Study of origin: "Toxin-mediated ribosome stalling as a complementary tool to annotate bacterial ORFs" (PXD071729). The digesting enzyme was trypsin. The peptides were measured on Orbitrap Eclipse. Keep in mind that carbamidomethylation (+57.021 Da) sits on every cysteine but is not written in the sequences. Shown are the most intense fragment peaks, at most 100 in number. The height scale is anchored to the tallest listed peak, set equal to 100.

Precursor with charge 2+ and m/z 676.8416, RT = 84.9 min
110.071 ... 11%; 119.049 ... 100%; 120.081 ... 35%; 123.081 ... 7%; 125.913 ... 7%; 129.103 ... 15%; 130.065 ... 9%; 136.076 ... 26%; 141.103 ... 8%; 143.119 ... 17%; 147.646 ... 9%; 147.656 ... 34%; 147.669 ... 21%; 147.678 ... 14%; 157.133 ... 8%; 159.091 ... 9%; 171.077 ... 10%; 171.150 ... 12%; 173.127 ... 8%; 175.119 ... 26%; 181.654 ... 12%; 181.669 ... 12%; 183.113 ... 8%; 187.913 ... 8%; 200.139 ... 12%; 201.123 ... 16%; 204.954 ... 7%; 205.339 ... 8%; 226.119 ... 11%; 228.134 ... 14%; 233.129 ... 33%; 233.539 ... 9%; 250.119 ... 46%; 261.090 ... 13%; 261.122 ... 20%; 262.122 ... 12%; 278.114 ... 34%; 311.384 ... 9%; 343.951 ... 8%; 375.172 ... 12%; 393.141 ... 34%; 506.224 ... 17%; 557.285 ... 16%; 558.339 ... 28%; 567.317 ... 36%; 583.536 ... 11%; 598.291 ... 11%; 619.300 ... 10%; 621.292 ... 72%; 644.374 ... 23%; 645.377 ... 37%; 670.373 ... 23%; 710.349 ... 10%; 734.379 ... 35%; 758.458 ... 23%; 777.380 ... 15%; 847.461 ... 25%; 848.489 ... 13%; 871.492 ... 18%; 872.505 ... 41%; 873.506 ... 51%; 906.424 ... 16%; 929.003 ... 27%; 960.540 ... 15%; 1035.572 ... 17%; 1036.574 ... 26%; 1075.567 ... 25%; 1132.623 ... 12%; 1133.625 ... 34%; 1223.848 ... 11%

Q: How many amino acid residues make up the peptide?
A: 11 residues.

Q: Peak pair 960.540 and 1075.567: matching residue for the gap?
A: Gap of 115.027 observed, consistent with residue mass 115.027 for aspartate (D).

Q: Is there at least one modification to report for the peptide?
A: Yes, the peptide is modified: oxidation on M9.

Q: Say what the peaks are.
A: {"y5": 621.29, "y6 +L": 734.38, "y7 +L": 847.46, "y8 +L": 960.54, "y9 +D": 1075.57, "b2 +NY": 278.11, "b3 +D": 393.14, "b4 +L": 506.22, "y1-H2O": 129.10, "y6-CH4SO": 670.37, "b2-NH3": 261.09, "a2": 250.12, "imm Y": 136.08}

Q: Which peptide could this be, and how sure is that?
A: {"NYDLLLPTM(+15.99)EK": "99%"}

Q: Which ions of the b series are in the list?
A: b2, b3 and b4.

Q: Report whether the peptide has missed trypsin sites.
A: None were missed.

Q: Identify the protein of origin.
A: Probable conserved ATP-binding protein ABC transporter (Rv3197, O53343), residues 330 to 340.